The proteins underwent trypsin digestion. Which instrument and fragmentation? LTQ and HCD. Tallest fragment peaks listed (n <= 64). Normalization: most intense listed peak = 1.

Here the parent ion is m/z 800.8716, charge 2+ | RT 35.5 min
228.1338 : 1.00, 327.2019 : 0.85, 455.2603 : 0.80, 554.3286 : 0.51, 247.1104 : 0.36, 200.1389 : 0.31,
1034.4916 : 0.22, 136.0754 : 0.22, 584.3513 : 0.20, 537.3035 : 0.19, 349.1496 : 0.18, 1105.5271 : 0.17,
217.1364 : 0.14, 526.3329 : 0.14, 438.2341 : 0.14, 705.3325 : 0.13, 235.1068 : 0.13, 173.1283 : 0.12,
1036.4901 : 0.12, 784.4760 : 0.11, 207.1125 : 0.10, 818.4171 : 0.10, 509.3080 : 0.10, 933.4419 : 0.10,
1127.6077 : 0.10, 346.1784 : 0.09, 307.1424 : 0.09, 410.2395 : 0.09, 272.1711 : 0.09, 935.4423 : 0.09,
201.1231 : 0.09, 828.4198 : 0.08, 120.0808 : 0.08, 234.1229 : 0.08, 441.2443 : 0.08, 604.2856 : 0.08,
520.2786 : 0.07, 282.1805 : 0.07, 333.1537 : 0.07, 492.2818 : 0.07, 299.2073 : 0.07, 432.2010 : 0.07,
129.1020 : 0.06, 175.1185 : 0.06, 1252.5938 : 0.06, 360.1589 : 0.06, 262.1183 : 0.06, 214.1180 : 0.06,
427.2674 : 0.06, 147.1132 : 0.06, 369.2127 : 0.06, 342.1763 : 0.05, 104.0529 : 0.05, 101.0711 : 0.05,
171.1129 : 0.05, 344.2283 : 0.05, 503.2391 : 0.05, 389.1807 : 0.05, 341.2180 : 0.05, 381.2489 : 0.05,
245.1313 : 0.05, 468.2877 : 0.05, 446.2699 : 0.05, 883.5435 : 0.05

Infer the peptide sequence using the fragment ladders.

The precursor at m/z 800.8716 with charge 2+ has a neutral mass of 1599.729 Da.

y ladder (C-terminus first), start = water + proton (19.018):
y1 175.1185: +156.1007 = R
y2 272.1711: +97.0526 = P
y3 432.2010: +160.0299 = C(+57.02)
y4 503.2391: +71.0381 = A
y5 604.2856: +101.0465 = T
y6 705.3325: +101.0469 = T
y7 818.4171: +113.0846 = L/I
y8 933.4419: +115.0248 = D
y9 1034.4916: +101.0497 = T
y10 1105.5271: +71.0355 = A
y11 1252.5938: +147.0667 = F
Going from the last y ion to the whole peptide (MH+): 348.14 = a stretch of undetermined residues

b series, N-terminal end first, starting from the mass of a proton (1.007):
b2 235.1068: +234.0995 = perhaps A + Y, or F + S, or H + P (order unknown)
b3 349.1496: +114.0428 = N

Putting the steps together: [gap 234.0995]NFATDLTTAC(cam)PR. This is not a full sequence. Read L as L or I.

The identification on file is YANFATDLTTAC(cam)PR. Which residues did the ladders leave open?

YA weighs 234.100, for the gap of 234.0995.
Total: 1599.735 Da calculated, 1599.729 Da from the precursor.

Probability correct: 0.99
Peaks accounted for:
* 120.08 = imm. F
* 136.08 = imm. Y
* 175.12 = y1
* 207.11 = a2
* 235.11 = b2
* 272.17 = y2
* 333.15 = ANF internal
* 349.15 = b3
* 432.20 = y3
* 503.24 = y4
* 604.29 = y5
* 705.33 = y6
* 818.42 = y7
* 933.44 = y8
* 1034.49 = y9
* 1105.53 = y10
* 1252.59 = y11